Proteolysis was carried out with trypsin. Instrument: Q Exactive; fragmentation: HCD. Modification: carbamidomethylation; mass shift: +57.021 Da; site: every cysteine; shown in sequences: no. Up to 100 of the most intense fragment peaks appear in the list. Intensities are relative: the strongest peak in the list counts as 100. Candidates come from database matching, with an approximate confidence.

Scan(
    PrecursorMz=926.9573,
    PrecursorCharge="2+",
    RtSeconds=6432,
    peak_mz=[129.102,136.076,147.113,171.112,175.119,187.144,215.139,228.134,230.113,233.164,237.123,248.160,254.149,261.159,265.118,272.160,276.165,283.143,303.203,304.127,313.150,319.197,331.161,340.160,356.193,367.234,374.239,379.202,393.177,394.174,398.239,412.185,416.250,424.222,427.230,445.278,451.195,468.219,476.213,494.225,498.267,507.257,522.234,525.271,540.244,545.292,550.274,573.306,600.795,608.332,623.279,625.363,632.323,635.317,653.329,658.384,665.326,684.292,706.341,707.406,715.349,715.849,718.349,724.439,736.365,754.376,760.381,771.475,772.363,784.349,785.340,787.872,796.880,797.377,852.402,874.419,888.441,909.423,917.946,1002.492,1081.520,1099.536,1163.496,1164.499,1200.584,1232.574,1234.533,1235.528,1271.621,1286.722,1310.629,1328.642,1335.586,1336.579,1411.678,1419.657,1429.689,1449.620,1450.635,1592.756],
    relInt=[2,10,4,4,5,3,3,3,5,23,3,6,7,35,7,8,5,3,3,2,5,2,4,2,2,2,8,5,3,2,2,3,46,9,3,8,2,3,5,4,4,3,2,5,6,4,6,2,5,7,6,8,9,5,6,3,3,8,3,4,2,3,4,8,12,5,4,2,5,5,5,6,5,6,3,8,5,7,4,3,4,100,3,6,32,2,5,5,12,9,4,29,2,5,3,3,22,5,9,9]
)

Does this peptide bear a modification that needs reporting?
No, none.

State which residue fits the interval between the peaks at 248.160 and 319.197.
A gap of 71.037 fits alanine (A), residue mass 71.037.

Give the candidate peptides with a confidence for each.
IFYTGATPNQQSEPATK
Conf.: confident

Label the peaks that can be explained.
y_1-H2O 129.102
imm(Y) 136.076
y_1 147.113
int TGA 230.113
a_2 233.164
int YT-CO 237.123
y_2 248.160
b_2 261.159
int YT 265.118
int TPN 313.150
y_3 319.197
int TGAT 331.161
int PNQ 340.160
int YTGA 393.177
int FYT-H2O 394.174
y_4-H2O 398.239
int FYT 412.185
y_4 416.250
b_3 424.222
int PNQQ 468.219
b_4-H2O 507.257
b_4 525.271
y_5 545.292
y_10++ 550.274
y_11++ 600.795
y_6 632.323
b_6-H2O 635.317
b_6 653.329
int PNQQSE 684.292
y_14-H2O++ 706.341
y_14++ 715.349
b_7-H2O 736.365
b_7 754.376
y_7 760.381
y_15-H2O++ 787.872
y_15++ 796.880
y_15++ 13C 797.377
y_8 888.441
precursor-H2O++ 917.946
y_9 1002.492
y_10-H2O 1081.520
y_10 1099.536
y_11 1200.584
y_12 1271.621
y_13-H2O 1310.629
y_13 1328.642
y_14-H2O 1411.678
b_13-H2O 1419.657
y_14 1429.689
y_15 1592.756

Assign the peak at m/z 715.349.
The identity of the m/z 715.349 peak is y_14++: the last 14 residues (TGATPNQQSEPATK), charge 2+.